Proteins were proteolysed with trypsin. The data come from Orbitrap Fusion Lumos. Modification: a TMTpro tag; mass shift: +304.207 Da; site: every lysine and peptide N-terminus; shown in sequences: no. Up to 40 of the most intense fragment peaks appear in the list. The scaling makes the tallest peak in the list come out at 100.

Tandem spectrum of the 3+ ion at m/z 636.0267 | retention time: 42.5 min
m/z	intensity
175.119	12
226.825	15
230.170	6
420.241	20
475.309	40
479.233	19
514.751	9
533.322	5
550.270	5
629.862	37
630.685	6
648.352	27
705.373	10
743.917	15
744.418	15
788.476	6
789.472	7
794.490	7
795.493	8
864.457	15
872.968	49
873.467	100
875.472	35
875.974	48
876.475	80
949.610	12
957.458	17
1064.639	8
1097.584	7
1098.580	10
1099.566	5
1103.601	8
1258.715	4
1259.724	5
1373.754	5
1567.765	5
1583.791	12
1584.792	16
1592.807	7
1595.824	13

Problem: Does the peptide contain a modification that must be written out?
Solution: No modification to report.

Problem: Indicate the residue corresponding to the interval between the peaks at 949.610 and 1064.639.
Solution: The separation is 115.029, consistent with aspartate (D) at residue mass 115.027.

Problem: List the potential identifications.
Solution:
  DIDGHDAASIKR (confidence 0.99)

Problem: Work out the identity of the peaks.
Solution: {"475.309": "y6++", "629.862": "y9++", "648.352": "b3", "420.241": "b1", "479.233": "b6++", "957.458": "b6", "744.418": "y11++ M+1", "743.917": "y11++", "175.119": "y1", "949.610": "y6", "705.373": "b4", "514.751": "b7++", "1064.639": "y7", "1259.724": "y9 M+1", "533.322": "b2", "550.270": "b8++", "1373.754": "y10", "1258.715": "y9"}

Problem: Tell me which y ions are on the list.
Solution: y1, y6, y7, y9, y10 and y11.

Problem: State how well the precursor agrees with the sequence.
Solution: Referenced to the computed m/z of 636.0261, the error is +0.9 ppm.

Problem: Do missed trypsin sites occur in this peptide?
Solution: Yes, 1; the enzyme did not cut after K11.